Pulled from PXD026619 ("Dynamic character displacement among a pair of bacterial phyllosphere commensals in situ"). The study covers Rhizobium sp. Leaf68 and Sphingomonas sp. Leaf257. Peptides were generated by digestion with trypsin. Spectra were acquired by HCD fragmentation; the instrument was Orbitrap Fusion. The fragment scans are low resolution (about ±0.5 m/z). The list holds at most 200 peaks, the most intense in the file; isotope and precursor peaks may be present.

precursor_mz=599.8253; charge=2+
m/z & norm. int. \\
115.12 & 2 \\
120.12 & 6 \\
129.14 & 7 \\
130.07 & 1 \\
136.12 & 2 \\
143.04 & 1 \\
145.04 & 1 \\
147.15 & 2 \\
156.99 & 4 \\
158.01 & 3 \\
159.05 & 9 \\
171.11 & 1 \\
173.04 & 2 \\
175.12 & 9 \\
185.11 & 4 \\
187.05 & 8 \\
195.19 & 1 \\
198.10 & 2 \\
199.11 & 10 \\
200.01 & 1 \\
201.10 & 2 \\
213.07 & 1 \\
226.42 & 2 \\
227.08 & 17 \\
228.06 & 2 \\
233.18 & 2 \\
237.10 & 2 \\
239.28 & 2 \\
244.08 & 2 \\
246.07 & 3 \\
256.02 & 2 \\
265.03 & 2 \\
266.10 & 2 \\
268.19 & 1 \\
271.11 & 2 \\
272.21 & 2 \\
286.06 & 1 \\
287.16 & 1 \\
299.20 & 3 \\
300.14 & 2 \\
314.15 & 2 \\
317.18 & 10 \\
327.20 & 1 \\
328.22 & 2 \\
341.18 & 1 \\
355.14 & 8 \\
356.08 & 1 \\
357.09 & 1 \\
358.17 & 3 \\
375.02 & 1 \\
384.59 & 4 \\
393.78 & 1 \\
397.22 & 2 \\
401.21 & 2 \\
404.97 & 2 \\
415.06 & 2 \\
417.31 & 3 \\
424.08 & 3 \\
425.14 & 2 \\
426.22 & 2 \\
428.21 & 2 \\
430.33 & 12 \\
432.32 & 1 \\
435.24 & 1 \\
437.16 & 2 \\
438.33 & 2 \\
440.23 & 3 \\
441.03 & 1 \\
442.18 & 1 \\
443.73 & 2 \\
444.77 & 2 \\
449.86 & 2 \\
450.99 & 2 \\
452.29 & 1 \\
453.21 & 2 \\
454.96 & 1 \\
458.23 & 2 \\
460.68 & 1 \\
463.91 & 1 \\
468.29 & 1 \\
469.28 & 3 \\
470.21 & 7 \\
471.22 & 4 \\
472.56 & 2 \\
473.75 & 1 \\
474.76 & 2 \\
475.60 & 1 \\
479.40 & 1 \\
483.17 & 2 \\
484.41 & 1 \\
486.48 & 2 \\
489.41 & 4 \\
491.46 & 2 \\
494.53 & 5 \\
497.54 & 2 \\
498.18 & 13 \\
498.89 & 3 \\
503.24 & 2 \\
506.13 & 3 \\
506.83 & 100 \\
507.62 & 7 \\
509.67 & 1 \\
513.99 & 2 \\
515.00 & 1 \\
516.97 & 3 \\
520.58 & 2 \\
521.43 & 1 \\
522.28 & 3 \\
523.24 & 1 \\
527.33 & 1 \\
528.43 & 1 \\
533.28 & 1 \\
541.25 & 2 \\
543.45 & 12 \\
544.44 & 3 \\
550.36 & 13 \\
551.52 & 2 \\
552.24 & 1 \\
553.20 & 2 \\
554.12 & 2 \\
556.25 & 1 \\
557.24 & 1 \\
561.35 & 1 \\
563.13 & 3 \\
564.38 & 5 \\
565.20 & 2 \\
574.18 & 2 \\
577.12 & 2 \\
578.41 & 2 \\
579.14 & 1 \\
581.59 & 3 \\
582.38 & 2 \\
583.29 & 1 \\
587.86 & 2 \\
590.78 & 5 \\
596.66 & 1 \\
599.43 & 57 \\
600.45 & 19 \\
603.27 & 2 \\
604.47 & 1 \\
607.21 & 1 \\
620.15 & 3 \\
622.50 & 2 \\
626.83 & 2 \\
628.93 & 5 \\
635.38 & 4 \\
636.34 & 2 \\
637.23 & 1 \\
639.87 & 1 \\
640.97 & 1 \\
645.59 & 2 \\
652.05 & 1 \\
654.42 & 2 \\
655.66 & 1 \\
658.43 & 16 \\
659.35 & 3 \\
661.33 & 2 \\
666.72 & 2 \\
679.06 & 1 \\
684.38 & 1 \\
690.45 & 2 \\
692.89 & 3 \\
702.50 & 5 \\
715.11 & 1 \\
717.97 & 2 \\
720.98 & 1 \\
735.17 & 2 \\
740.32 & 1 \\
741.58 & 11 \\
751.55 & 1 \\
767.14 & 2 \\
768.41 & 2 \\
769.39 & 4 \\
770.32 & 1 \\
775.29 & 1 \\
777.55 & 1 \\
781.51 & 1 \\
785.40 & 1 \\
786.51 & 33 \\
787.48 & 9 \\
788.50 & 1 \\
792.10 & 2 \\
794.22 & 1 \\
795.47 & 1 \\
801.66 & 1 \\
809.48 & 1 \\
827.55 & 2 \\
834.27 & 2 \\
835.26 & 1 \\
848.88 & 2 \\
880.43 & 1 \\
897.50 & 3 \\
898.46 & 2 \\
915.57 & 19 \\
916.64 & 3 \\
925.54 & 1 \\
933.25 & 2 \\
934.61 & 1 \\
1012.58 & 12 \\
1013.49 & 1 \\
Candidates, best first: {"VSPEQDLIAAR": "99%"}
PTMs: none | Theoretical neutral mass: 1197.6354 Da | Explained intensity: 37% | Measured neutral mass: 1197.636 Da | Residues the ladder does not order: none
Assignments: y1 175.12, y3 317.18, y4 430.33, y5 543.45, y6 658.43, y7 786.51, y8 915.57, y9 1012.58, y9++ 506.83, y10++ 550.36, b2 187.05, b5 541.25, b7 769.39, y3-H2O 299.20, y8-H2O 897.50, a2 159.05, y5 iso1 544.44, y6 iso1 659.35, b7 iso1 770.32, y7 iso1 787.48, y8-H2O iso1 898.46, y8 iso1 916.64, y9 iso1 1013.49